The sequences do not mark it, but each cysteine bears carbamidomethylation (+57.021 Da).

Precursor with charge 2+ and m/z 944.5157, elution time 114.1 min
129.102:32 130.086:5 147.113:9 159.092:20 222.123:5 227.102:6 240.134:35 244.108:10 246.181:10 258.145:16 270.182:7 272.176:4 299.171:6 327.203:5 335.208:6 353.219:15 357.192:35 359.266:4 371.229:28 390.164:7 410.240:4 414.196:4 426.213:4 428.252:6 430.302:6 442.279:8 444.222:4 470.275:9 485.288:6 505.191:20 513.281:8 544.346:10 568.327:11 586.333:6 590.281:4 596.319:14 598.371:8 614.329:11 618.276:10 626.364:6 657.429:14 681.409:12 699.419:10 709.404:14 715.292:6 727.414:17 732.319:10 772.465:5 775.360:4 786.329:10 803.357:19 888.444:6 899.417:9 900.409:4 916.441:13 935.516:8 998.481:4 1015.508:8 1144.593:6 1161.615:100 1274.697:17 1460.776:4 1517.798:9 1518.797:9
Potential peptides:
* EKLGWIPEYDLNALVK - 0.99
Molecular formula: C89H138N20O25; Monoisotopic mass: 1887.0142 Da; Error: +1.4 ppm; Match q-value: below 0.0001; Protein: GDP-mannose 4,6-dehydratase (gmd, A0AAI8MMV8); Location: 326-341; Residues the ladder does not order: E1-K2, P7-E8, Y9-D10
Ion assignments: y1 +K 147.11, y2 +V 246.18, y3 +L 359.27, y4 +A 430.30, y5 +N 544.35, y6 +L 657.43, y8 +YD 935.52, y10 +PE 1161.62, y11 +I 1274.70, y12 +W 1460.78, y13 +G 1517.80, b2 +EK 258.15, b3 +L 371.23, b4 +G 428.25, b5 +W 614.33, b6 +I 727.41, y1-18 129.10, y1-17 130.09, y10-17 1144.59, b2-18 240.13, b3-18 353.22, b4-18 410.24, b5-18 596.32, b6-18 709.40, a5 586.33, a6 699.42, internal-PE 227.10, internal-GW 244.11, internal-LNA 299.17, internal-LGW 357.19, internal-PEY 390.16, internal-DLNA 414.20, internal-LGWI 470.28, internal-KLGW 485.29, internal-PEYD 505.19, internal-PEYDL 618.28, internal-PEYDLN 732.32, imm(W) 159.09, y13 isotope 1518.80

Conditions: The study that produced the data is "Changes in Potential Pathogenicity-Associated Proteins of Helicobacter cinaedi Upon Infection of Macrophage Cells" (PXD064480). Sample source (organism): Helicobacter cinaedi CCUG 18818 = ATCC BAA-847. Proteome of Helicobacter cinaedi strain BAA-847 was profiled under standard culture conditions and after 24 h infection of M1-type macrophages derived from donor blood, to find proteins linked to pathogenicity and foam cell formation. Recorded for this sample: strain: ATCC BAA-847. enzyme=trypsin. MS instrument: Q Exactive HF.